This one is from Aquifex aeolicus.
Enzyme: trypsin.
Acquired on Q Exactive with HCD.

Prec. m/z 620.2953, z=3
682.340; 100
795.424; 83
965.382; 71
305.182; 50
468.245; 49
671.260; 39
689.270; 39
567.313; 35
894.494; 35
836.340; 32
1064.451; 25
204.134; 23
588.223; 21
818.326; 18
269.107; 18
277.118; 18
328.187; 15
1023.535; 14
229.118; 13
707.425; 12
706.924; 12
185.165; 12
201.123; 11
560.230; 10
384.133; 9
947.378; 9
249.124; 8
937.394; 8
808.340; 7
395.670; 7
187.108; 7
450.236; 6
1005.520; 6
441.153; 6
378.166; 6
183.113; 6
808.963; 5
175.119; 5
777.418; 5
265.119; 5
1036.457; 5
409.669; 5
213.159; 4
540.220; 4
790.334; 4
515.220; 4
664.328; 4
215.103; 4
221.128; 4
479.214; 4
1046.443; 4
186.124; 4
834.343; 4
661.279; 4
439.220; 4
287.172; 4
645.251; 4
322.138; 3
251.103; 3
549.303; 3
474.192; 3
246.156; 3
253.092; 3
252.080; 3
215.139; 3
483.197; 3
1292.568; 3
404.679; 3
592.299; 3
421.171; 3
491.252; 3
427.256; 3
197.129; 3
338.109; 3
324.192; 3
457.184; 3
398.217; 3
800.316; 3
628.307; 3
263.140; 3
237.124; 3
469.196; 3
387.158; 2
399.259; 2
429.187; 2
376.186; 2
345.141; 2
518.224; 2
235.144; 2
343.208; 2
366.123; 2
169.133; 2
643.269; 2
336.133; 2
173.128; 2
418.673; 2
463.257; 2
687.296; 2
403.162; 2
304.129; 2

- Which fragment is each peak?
  y(6)	682.340
y(7)	795.424
b(8)	965.382
y(3)	305.182
y(4)	468.245
b(6)-H2O	671.260
b(6)	689.270
y(5)	567.313
y(8)	894.494
b(7)	836.340
b(9)	1064.451
y(2)	204.134
b(5)	588.223
b(7)-H2O	818.326
b(2)	269.107
int. FE	277.118
int. VLD	328.187
y(9)	1023.535
int. EV	229.118
int. VL-CO	185.165
int. EV-CO	201.123
a(5)	560.230
b(3)	384.133
b(8)-H2O	947.378
int. FT	249.124
a(8)	937.394
a(7)	808.340
y(2)-NH3	187.108
y(4)-H2O	450.236
y(9)-H2O	1005.520
b(4)	441.153
int. TFE	378.166
y(7)-H2O	777.418
int. YT	265.119
a(9)	1036.457
b(7)-H2O²⁺	409.669
int. VL	213.159
y(6)-H2O	664.328
int. DV	215.103
int. FT-CO	221.128
int. DVYT	479.214
b(9)-H2O	1046.443
y(2)-H2O	186.124
a(6)	661.279
y(3)-H2O	287.172
int. YTG	322.138
y(5)-H2O	549.303
b(8)-H2O²⁺	474.192
int. HD	253.092
b(8)²⁺	483.197
b(11)	1292.568
int. DGFT	421.171
int. LDVY	491.252
int. VLDV	427.256
int. HDGF	457.184
y(7)²⁺	398.217
int. VY	263.140
int. YT-CO	237.124
int. FEV	376.186
b(6)²⁺	345.141
int. VY-CO	235.144
b(3)-H2O	366.123
b(6)-H2O²⁺	336.133
b(7)²⁺	418.673
int. YTG-H2O	304.129

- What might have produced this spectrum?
  MHDGFTFEVLDVYTGK, probability 99%

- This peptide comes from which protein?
  Fructose-1,6-bisphosphate aldolase/phosphatase (fbp, O67659), residues 161 to 176.

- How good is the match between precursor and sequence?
  With a calculated m/z of 620.2942, the error comes to +1.8 ppm.

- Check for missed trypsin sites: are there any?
  No, none.

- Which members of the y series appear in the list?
  y2, y3, y4, y5, y6, y7, y8 and y9.